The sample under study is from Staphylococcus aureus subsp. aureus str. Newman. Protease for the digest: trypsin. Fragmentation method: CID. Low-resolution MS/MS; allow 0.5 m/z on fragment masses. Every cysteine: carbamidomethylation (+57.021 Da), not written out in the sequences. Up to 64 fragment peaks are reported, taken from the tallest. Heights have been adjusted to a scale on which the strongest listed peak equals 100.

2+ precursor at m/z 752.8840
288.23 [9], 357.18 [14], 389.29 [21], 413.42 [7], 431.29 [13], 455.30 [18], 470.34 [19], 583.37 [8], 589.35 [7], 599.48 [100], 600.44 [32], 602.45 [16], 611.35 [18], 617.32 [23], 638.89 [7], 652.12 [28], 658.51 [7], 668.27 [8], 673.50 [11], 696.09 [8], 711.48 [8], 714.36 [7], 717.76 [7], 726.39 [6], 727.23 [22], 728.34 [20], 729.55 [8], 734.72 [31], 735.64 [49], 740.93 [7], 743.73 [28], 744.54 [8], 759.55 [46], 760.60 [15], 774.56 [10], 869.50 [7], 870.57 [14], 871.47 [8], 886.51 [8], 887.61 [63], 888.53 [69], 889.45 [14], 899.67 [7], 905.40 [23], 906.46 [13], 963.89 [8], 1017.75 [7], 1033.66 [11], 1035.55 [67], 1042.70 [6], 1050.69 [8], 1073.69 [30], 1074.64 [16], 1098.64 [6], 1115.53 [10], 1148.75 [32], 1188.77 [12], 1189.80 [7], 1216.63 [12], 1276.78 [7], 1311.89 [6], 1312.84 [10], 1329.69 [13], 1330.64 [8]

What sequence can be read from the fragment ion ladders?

Since the precursor at m/z 752.8840 has charge 2+, its neutral mass is 1503.753 Da.

y series (read from the C-terminus; start 19.018, water plus a proton):
y? 455.30: +436.28 = an open gap
y? 602.45: +147.15 = F
y? 673.50: +71.05 = A
y? 774.56: +101.06 = T
y? 888.53: +113.97 = N
y? 1035.55: +147.02 = F
y? 1148.75: +113.20 = L/I
y? 1276.78: +128.03 = K/Q
Remaining mass between the last y ion and MH+: 227.98 = a gap, perhaps D + L/I, or E + V, or M + P, or N + N

b ladder (N-terminus first), start = proton (1.007):
b? 357.18: +356.17 = an open gap
b? 470.34: +113.16 = L/I
b? 617.32: +146.98 = F

The steps fix (227.98 Da)(K/Q)LFNTAF(436.28 Da), where a mass stands for residues that they leave open. Any L could be I.

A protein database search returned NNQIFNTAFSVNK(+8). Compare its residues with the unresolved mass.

227.98 Da is NN, whose residues add up to 228.086.
436.28 Da is SVNK(+8), whose residues add up to 436.253.
The peptide's calculated mass is 1503.756 Da.

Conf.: 99%
Peaks accounted for: 357.18 -> b3; 455.30 -> y4; 470.34 -> b4; 589.35 -> a5; 599.48 -> b5-H2O; 600.44 -> b5-H2O isotope; 602.45 -> y5; 617.32 -> b5; 638.89 -> y11 2+; 673.50 -> y6; 696.09 -> y12 2+; 714.36 -> b6-NH3; 743.73 -> precursor-H2O 2+; 774.56 -> y7; 870.57 -> y8-H2O; 886.51 -> b8-NH3; 888.53 -> y8; 889.45 -> y8 isotope; 1035.55 -> y9; 1148.75 -> y10; 1276.78 -> y11